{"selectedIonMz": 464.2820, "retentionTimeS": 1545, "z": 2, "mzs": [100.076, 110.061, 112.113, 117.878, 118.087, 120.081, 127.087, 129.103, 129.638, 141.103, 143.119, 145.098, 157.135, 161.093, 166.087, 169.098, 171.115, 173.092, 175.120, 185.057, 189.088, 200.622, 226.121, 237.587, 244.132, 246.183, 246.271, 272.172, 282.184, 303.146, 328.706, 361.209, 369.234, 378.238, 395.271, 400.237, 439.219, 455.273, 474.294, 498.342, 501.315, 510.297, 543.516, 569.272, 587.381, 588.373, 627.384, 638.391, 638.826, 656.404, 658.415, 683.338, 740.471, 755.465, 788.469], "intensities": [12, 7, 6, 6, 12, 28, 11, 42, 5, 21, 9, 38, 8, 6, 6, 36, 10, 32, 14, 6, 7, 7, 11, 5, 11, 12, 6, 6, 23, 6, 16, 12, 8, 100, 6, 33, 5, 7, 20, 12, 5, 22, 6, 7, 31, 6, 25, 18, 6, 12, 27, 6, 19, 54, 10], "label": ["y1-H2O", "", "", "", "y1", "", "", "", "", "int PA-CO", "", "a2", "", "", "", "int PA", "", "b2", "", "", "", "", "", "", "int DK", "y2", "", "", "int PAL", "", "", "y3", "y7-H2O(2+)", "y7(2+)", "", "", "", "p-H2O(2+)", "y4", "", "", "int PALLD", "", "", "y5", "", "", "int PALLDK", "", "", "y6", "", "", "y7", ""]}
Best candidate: ATPALLDKV
ID confidence: 0.99
Mods: none
Molecular formula: C42H74N10O13
Theoretical neutral mass: 926.5437 Da
Matched intensity: 56%
Cleavages seen: 7 of 8
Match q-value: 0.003
Measured neutral mass: 926.549 Da
Order not fixed by the main ion series: A1-T2

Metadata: The sample was prepared from Desulfofundulus sp. TPOSR. Experimental condition: strain: TPOSR (DSM 110707); genome: GCF_011393055.1; material: cells; treatment: methanol (20 mM) as electron donor; time: mid-exponential phase. Protease: trypsin. Spectra were acquired by HCD fragmentation; the instrument was Orbitrap Exploris 480.